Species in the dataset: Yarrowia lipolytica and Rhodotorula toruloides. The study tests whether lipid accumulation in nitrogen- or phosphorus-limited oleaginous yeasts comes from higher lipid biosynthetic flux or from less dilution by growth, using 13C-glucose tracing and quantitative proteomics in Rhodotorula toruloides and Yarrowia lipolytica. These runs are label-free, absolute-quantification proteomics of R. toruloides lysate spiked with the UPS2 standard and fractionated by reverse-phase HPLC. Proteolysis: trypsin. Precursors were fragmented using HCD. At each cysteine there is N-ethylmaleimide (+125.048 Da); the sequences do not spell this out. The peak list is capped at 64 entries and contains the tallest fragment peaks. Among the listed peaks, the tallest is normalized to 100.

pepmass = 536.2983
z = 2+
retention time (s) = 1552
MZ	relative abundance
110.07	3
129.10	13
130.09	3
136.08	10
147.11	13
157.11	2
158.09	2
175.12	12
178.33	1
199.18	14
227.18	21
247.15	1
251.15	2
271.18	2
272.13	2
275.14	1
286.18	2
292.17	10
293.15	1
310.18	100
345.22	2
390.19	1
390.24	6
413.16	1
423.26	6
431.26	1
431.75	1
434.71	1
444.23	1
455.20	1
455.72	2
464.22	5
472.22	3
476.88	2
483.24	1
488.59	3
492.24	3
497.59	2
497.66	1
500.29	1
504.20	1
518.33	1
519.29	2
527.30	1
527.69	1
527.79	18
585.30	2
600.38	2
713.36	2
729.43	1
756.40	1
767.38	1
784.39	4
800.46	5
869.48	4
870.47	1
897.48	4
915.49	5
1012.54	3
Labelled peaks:
m/z 157.11: y1-H2O
m/z 158.09: y1-NH3
m/z 175.12: y1
m/z 271.18: y2-NH3
m/z 272.13: b2
m/z 293.15: b5++
m/z 472.22: b4
m/z 527.30: precursor-H2O++
m/z 527.79: precursor-NH3++
m/z 585.30: b5
m/z 600.38: y5
m/z 713.36: b6
m/z 729.43: y6
m/z 756.40: a7
m/z 767.38: b7-NH3
m/z 784.39: b7
m/z 800.46: y7
m/z 869.48: a8
m/z 897.48: b8
m/z 915.49: y8
Call: RDAEIQAIR, probability 99%
Chemical formula: C44H78N16O15
Calculated mass: 1070.5833 Da
Share of listed intensity explained: 23%
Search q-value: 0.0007
Observed mass: 1070.582 Da